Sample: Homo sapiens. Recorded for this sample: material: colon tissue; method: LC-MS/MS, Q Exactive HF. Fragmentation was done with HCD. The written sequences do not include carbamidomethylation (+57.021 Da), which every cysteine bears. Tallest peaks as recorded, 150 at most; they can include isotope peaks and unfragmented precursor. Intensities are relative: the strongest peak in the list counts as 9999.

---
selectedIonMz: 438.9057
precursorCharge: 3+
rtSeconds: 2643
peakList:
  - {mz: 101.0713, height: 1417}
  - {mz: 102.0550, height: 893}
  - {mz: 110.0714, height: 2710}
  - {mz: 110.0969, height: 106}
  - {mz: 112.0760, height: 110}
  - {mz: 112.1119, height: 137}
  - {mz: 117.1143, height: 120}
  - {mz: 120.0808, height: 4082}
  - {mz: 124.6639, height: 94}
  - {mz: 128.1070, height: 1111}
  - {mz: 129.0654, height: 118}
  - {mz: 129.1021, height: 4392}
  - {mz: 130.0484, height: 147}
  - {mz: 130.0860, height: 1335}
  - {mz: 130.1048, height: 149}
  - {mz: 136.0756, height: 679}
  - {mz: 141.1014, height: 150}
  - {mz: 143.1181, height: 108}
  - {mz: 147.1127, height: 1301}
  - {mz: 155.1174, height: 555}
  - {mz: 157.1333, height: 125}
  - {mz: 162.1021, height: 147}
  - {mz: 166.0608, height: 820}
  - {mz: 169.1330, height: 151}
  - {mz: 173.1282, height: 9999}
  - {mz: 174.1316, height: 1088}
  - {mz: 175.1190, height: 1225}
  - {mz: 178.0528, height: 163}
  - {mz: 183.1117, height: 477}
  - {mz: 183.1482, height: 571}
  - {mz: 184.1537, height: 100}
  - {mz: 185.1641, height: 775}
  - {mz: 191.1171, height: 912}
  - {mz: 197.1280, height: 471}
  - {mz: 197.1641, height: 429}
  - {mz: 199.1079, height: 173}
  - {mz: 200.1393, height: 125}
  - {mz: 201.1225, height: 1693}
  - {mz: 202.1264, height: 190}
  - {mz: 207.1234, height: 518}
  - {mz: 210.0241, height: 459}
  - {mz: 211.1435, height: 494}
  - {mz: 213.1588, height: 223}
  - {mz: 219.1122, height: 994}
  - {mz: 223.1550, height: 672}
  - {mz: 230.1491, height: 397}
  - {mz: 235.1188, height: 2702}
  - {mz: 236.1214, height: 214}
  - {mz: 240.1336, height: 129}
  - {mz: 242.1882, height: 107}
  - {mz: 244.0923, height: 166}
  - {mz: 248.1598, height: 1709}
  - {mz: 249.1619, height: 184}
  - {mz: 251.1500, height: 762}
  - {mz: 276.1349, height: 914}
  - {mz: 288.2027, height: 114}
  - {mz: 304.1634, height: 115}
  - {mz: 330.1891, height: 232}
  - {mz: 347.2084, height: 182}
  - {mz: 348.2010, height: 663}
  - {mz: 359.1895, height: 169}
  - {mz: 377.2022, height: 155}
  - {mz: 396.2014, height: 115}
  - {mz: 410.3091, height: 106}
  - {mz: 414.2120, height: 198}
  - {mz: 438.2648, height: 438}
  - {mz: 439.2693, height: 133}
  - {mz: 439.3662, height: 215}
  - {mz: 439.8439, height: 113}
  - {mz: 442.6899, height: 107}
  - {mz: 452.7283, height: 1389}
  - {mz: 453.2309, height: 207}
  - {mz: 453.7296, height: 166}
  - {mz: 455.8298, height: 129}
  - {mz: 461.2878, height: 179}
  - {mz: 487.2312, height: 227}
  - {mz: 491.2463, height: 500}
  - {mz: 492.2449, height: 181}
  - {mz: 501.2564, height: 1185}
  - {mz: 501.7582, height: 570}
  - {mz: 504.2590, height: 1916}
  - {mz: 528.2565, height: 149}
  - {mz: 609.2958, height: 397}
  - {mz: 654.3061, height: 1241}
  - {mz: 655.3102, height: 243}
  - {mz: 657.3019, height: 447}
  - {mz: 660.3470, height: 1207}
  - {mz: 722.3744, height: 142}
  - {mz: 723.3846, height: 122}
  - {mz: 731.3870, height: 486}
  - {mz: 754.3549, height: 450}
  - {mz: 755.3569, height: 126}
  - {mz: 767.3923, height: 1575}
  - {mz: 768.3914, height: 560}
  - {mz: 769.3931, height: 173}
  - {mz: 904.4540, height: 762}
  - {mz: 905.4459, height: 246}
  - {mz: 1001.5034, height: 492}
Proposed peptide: TVLPHLYNETK
Estimated confidence: confident
Formula: C60H95N15O18 | Monoisotopic mass: 1313.6980 Da | Precursor error: -2.0 ppm | Share of listed intensity explained: 67% | Bonds covered: 9 of 10 | Protein match: Cullin-associated NEDD8-dissociated protein 1 (CAND1, Q86VP6) | Protein positions: 1047-1057 | Organism: Homo sapiens | Measured neutral mass: 1313.695 Da
Annotated peaks:
102.0550  imm E
110.0714  imm H
129.1021  y1-18
130.0860  y1-17
130.1048  y1-18 isotope
136.0756  imm Y
147.1127  y1
173.1282  a2
174.1316  a2 isotope
183.1117  b2-18
183.1482  internal LP-28
184.1537  internal LP-28 isotope
185.1641  internal VL-28
201.1225  b2
202.1264  b2 isotope
207.1234  internal PH-28
211.1435  internal LP
213.1588  internal VL
223.1550  internal HL-28
230.1491  y2-18
235.1188  internal PH
236.1214  internal PH isotope
244.0923  internal NE
248.1598  y2
249.1619  y2 isotope
251.1500  internal HL
348.2010  internal LPH
359.1895  y3-18
377.2022  y3
414.2120  internal HLY
452.7283  y7^2
453.2309  y7^2 isotope
453.7296  y7^2 2nd isotope
461.2878  internal LPHL
491.2463  y4
492.2449  y4 isotope
501.2564  y8^2
501.7582  y8^2 isotope
528.2565  internal HLYN
654.3061  y5
655.3102  y5 isotope
754.3549  internal PHLYNE
755.3569  internal PHLYNE isotope
767.3923  y6
768.3914  y6 isotope
769.3931  y6 2nd isotope
904.4540  y7
1001.5034  y8